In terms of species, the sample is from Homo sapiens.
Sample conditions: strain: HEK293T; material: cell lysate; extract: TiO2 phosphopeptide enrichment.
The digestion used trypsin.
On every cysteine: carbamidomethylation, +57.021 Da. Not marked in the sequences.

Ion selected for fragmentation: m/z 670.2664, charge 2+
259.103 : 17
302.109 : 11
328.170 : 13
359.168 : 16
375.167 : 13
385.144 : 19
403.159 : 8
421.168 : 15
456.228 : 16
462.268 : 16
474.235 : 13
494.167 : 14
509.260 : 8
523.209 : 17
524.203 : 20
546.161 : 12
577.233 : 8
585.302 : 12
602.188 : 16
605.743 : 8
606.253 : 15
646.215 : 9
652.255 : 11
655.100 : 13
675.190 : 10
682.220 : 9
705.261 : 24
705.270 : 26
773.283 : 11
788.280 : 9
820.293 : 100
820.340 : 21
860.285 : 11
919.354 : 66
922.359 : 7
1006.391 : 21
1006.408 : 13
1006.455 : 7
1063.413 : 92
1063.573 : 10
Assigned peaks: 705.261 (y4); 820.293 (y5); 919.354 (y6); 1006.391 (y7); 1063.413 (y8); 605.743 (y9++); 421.168 (b4); 523.209 (y8-H2O++); 259.103 (b2-H2O); 403.159 (b4-H2O); 860.285 (b7-H2O)
Peptide matches:
#1 EFGSVDY(ph)WEK (99%)
PTMs: phosphorylation on Y7; Elemental formula: C59H79N12O22P; Calculated mass: 1338.5169 Da; Mass error: +1.0 ppm; Intensity explained: 50%; Protein: eEF1A lysine and N-terminal methyltransferase (METTL13, Q8N6R0); Position in protein: 10-19; Precursor neutral mass: 1338.518 Da; Stretches of unproven order: Y7-K10